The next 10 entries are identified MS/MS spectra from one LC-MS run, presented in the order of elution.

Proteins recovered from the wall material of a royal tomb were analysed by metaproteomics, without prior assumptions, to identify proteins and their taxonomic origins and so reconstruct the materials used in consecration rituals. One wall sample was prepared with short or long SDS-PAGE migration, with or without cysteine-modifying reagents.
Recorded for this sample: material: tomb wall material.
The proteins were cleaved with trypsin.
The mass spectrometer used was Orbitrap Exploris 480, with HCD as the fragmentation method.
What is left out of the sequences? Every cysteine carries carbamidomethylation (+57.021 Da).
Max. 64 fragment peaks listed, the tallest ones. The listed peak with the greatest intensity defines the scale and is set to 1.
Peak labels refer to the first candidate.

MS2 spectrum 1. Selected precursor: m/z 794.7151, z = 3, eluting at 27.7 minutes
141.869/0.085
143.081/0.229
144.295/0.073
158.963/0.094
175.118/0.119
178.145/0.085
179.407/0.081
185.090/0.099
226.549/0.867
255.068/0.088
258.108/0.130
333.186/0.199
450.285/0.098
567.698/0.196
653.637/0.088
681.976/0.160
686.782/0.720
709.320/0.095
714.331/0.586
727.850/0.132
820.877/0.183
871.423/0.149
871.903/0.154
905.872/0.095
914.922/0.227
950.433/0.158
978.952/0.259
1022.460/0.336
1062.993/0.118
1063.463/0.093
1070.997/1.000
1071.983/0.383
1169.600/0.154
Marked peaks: 175.118 (y1 +R), 333.186 (y3 +SA), 727.850 (y13++), 820.877 (y15++ +GE), 914.922 (y17++ +ST), 950.433 (y18++ +A), 978.952 (y19++ +G), 1022.460 (y20++ +S), 1070.997 (y21++ +P), 714.331 (y21+++), 143.081 (b2 +AA)
Candidate: AAVPSGASTGEHEAVELRDGDSAR
Est. probability: 90%
Competing matches: none close
Chemical formula: C96H156N32O39
Matched intensity: 46%
Observed mass: 2381.123 Da
Order not shown by the fragments: S8-T9, G10-E11, H12-D21, S22-A23

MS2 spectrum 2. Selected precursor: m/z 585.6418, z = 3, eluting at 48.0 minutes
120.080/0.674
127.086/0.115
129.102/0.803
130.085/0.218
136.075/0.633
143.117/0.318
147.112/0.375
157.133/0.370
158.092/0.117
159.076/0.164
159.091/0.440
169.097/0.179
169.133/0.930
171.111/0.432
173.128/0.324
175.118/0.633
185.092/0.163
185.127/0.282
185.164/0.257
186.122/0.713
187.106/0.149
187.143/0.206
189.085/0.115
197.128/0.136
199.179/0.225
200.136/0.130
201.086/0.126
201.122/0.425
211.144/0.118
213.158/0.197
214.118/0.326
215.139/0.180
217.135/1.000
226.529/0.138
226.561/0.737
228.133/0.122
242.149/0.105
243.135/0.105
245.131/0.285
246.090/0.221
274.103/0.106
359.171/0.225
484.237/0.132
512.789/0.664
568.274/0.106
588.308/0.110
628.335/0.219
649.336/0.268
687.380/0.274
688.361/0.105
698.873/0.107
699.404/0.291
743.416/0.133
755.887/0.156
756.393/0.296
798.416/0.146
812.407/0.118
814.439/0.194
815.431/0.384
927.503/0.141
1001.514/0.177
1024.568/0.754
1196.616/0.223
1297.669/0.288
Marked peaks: 147.112 (y1 +K), 699.404 (y6), 814.439 (y7 +D), 927.503 (y8 +I), 1024.568 (y9 +P), 512.789 (y9++), 1196.616 (y11 +GD), 1297.669 (y12 +T), 649.336 (y12++), 698.873 (y13++ +V), 755.887 (y14++ +N), 245.131 (b2 +IM), 359.171 (b3 +N), 129.102 (y1-H2O), 130.085 (y1-NH3), 812.407 (y15-H2O++), 217.135 (a2), 274.103 (TGD internal)
Candidate: IMNVTGDPIDERGPIK
Est. probability: 99%
Competing matches: none close
Chemical formula: C75H127N21O25S
Matched intensity: 33%
Observed mass: 1753.904 Da
Order not shown by the fragments: I1-M2, G6-D7, E11-I15

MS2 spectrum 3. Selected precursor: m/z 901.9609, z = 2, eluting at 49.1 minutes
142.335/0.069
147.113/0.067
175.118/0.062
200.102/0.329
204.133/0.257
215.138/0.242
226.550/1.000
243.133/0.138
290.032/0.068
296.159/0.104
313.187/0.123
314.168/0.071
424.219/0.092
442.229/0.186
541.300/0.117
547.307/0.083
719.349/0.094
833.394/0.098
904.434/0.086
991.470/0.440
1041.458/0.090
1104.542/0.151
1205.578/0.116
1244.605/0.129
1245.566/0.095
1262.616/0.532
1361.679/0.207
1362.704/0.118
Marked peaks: 147.113 (y1 +K), 204.133 (y2 +G), 547.307 (y5 +ETI), 719.349 (y7 +GD), 833.394 (y8 +N), 904.434 (y9 +A), 991.470 (y10 +S), 1104.542 (y11 +I), 1205.578 (y12 +T), 1262.616 (y13 +G), 1361.679 (y14 +V), 243.133 (b2 +EI), 314.168 (b3 +A), 442.229 (b4 +Q), 541.300 (b5 +V), 1244.605 (y13-H2O), 1245.566 (y13-NH3), 296.159 (b3-H2O), 424.219 (b4-H2O), 215.138 (a2), 200.102 (AQ internal), 313.187 (IAQ internal)
Candidate: EIAQVGTISANGDETIGK
Est. probability: 99%
Competing matches: none close
Chemical formula: C75H127N21O30
Matched intensity: 73%
Observed mass: 1801.907 Da
Order not shown by the fragments: E1-I2, G12-D13, E14-I16

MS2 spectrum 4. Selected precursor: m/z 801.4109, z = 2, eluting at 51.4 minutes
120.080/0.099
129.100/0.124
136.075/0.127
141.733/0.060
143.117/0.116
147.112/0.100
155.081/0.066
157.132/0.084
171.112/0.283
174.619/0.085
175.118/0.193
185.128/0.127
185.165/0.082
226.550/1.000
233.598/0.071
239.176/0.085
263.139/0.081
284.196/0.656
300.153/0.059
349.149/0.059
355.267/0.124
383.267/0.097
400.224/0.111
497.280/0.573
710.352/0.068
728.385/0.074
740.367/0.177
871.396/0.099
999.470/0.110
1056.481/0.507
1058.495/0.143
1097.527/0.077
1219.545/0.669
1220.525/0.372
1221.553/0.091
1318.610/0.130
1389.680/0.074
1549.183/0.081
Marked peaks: 175.118 (y1 +R), 400.224 (y4 +PGA), 497.280 (y5 +P), 740.367 (y7 +NE), 871.396 (y8 +M), 999.470 (y9 +Q), 1056.481 (y10 +G), 1219.545 (y11 +Y), 1318.610 (y12 +V), 171.112 (b2 +VA), 284.196 (b3 +L), 383.267 (b4 +V), 143.117 (a2), 355.267 (a4), 155.081 (PG internal), 157.132 (AL-CO internal), 185.128 (AL internal), 263.139 (VY internal), 349.149 (YGQ internal), 136.075 (Y immonium)
Candidate: VALVYGQMNEPPGAR
Est. probability: 99%
Competing matches: none close
Chemical formula: C70H112N20O21S
Matched intensity: 62%
Observed mass: 1600.807 Da
Order not shown by the fragments: V1-A2, N9-E10, P12-A14

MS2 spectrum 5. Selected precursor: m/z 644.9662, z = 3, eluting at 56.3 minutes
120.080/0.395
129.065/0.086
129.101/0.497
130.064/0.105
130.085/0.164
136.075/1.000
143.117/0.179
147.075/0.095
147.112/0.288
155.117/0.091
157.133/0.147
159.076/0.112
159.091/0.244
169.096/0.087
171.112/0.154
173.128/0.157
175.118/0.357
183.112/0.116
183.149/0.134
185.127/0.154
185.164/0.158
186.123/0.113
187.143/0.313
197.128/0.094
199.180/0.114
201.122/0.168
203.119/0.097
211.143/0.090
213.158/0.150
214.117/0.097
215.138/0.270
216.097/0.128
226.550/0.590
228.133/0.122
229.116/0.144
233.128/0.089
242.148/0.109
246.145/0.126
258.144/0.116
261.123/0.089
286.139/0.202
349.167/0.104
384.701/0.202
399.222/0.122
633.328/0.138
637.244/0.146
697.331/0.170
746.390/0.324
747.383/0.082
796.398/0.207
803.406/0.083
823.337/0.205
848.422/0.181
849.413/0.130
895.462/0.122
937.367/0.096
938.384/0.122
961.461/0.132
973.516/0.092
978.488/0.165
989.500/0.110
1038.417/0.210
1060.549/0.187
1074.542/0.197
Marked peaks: 147.112 (y1 +K), 637.244 (y5), 823.337 (y6 +W), 937.367 (y7 +N), 1038.417 (y8 +T), 261.123 (b2 +YP), 697.331 (b6), 349.167 (b6++), 796.398 (b7 +V), 895.462 (b8 +V), 129.101 (y1-H2O), 130.085 (y1-NH3), 258.144 (y2-H2O), 978.488 (b9-H2O), 233.128 (a2), 136.075 (Y immonium), 159.091 (W immonium)
Candidate: YPIEHGVVTNWDDMEK
Est. probability: 98%
Competing matches: none close
Chemical formula: C86H125N21O28S
Matched intensity: 34%
Observed mass: 1931.877 Da
Order not shown by the fragments: Y1-P2, I3-G6, D12-E15

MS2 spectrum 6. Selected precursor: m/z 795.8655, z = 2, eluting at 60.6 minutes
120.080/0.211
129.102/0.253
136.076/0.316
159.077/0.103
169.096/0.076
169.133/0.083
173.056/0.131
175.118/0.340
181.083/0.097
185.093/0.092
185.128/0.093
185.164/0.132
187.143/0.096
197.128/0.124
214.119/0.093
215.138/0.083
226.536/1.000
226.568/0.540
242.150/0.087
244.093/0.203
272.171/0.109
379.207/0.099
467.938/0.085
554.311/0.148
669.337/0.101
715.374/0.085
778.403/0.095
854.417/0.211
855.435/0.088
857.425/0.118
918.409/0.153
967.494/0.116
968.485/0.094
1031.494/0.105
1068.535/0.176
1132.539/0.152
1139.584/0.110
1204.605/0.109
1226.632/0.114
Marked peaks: 175.118 (y1 +R), 918.409 (y8), 1031.494 (y9 +L), 1132.539 (y10 +T), 173.056 (b2 +DG), 244.093 (b3 +A), 136.076 (Y immonium)
Candidate: DGAGSATLSMAYAGYR
Est. probability: 90%
Competing matches: none close
Chemical formula: C67H103N19O24S
Matched intensity: 22%
Observed mass: 1589.716 Da
Order not shown by the fragments: D1-G2, G4-A6, S9-Y15

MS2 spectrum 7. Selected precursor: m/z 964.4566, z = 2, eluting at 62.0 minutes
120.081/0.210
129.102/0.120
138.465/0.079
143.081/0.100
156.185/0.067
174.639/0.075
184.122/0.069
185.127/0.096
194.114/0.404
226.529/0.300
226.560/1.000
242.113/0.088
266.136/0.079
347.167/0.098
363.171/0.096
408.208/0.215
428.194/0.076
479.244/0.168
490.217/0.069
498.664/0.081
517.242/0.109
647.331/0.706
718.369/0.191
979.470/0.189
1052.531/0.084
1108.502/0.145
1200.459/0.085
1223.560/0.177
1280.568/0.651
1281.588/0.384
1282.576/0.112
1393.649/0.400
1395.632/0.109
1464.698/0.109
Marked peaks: 408.208 (y4), 479.244 (y5 +A), 647.331 (y7 +PA), 718.369 (y8 +A), 979.470 (y11 +GGF), 1223.560 (y13 +DE), 1280.568 (y14 +G), 1393.649 (y15 +L), 1464.698 (y16 +A), 363.171 (b4), 1281.588 (b14), 129.102 (y1-H2O), 517.242 (b6-H2O), 143.081 (AA internal), 185.127 (AL internal), 120.081 (F immonium)
Candidate: AGFSTALGDEGGFAPAASSSK
Est. probability: 99%
Competing matches: none close
Chemical formula: C83H126N22O31
Matched intensity: 57%
Observed mass: 1926.899 Da
Order not shown by the fragments: A1-S4, D9-E10, G11-F13, P15-A16, S18-K21

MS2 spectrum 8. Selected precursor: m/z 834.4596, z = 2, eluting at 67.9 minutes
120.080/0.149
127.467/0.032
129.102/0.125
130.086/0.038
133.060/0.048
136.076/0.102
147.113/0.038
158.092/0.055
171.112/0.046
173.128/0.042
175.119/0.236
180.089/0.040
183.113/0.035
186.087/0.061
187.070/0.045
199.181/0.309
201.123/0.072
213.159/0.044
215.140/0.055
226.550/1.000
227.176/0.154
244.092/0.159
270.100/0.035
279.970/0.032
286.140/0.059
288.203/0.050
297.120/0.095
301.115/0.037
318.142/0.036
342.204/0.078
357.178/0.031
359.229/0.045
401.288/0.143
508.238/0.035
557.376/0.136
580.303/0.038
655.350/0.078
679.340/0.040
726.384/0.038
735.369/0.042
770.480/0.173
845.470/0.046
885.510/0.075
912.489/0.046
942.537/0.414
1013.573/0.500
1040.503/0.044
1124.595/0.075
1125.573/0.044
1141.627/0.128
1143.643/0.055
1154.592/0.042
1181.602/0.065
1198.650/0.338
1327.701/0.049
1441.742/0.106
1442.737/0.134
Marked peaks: 175.119 (y1 +R), 557.376 (y5), 770.480 (y7 +NV), 885.510 (y8 +D), 942.537 (y9 +G), 1013.573 (y10 +A), 1141.627 (y11 +Q), 1198.650 (y12 +G), 1441.742 (y14 +DQ), 227.176 (b2 +LL), 342.204 (b3 +D), 655.350 (b6 +QGQ), 726.384 (b7 +A), 158.092 (y1-NH3), 1124.595 (y11-NH3), 199.181 (a2), 171.112 (GL internal), 186.087 (QG internal), 213.159 (LV internal), 244.092 (DQ internal), 301.115 (DQG internal), 357.178 (LDQ internal), 1442.737 (y14 isotope)
Candidate: LLDQGQAGDNVGLLVR
Est. probability: 99%
Competing matches: none close
Chemical formula: C71H122N22O24
Matched intensity: 54%
Observed mass: 1666.905 Da
Order not shown by the fragments: N10-V11, G12-V15

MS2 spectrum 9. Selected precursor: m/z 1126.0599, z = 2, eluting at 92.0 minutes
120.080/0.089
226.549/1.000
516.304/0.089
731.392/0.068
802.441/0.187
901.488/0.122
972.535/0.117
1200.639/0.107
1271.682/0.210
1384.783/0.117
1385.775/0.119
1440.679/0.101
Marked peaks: 516.304 (y5), 731.392 (y7 +TN), 802.441 (y8 +A), 901.488 (y9 +V), 972.535 (y10 +A), 1200.639 (y12 +DL), 1271.682 (y13 +A), 1384.783 (y14 +I), 120.080 (F immonium), 1385.775 (y14 isotope)
Candidate: SGETEDTFIADLAVATNAGQIK
Est. probability: 90%
Competing matches: none close
Chemical formula: C96H155N25O37
Matched intensity: 53%
Observed mass: 2250.105 Da
Order not shown by the fragments: S1-F8, D11-L12, T16-N17, A18-K22

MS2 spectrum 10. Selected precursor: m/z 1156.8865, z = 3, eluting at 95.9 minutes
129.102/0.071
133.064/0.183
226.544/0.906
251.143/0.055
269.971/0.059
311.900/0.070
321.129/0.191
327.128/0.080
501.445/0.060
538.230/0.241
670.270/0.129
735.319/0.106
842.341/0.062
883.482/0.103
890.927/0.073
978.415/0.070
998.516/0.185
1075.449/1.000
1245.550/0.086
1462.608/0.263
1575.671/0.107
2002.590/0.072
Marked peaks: 735.319 (y7), 978.415 (y10 +GGE), 1075.449 (y11 +P), 538.230 (y11++), 1245.550 (y13 +GL), 1462.608 (y15 +GC), 1575.671 (y16 +L), 883.482 (b9), 998.516 (b10 +D), 890.927 (b17++), 327.128 (DPN internal)
Candidate: EAVGKVEGLDPNDIDDLLLGCGLPGGESGNNMGR
Est. probability: 90%
Competing matches: none close
Chemical formula: C143H234N42O54S2
Matched intensity: 55%
Observed mass: 3467.638 Da
Order not shown by the fragments: E1-L9, P11-L17, G20-C21, G22-L23, G25-E27, S28-R34